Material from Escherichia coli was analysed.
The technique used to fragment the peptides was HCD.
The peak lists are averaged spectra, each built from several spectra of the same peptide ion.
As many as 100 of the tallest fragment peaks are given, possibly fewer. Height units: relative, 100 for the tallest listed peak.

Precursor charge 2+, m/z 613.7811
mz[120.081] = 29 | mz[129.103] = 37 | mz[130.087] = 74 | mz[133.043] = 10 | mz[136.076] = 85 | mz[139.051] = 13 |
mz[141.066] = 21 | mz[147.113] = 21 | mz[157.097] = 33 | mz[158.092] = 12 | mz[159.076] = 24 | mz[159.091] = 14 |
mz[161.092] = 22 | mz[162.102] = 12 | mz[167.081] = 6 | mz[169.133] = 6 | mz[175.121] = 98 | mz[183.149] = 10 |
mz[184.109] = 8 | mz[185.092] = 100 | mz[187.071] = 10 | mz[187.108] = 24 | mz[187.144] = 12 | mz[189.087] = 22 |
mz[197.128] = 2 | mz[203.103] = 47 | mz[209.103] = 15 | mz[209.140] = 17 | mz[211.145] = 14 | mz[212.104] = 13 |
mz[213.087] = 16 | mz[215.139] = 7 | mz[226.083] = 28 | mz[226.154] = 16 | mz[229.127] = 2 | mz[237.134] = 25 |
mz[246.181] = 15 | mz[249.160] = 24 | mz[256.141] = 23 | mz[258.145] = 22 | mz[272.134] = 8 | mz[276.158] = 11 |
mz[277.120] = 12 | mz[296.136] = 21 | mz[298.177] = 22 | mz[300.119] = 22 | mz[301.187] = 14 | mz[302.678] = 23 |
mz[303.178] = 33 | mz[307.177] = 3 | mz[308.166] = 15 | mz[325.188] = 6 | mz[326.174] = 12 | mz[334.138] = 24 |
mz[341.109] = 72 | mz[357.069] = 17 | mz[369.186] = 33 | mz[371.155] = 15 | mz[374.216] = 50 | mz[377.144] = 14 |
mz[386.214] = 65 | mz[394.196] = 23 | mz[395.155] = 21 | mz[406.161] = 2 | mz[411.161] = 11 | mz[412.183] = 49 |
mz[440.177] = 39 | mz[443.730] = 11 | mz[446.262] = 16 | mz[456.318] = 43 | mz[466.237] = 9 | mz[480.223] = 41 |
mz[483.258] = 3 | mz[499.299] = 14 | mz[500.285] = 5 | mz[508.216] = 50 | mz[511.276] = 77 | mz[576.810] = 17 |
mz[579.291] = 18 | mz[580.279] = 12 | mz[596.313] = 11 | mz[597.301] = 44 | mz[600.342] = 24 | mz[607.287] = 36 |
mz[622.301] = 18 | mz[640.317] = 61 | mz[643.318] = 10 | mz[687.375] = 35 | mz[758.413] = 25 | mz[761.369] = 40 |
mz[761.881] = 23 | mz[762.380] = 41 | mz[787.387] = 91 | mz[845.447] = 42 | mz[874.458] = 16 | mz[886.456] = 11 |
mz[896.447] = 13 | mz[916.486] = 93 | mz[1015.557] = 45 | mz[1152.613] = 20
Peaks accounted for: 175.121 y1+ +R; 303.178 y3+ +GA; 374.216 y4+ +A; 511.276 y5+ +H; 256.141 y5++; 640.317 y6+ +E; 787.387 y7+ +F; 394.196 y7++; 886.456 y8+ +V; 443.730 y8++; 226.083 b2+ +E(-18.01)N; 341.109 b3+ +D; 440.177 b4+ +V; 158.092 y1-NH3+; 229.127 y2-NH3+; 622.301 y6-H2O+; 412.183 a4+; 120.081 immonium F
Ranking:
  E(-18.01)NDVFEHAGAR, near certain
Mods: cyclisation to pyroglutamate on E1; Matched intensity: 28%; Protein: Fe(3+) dicitrate transport protein FecA (fecA, P13036); Protein's organism: Escherichia coli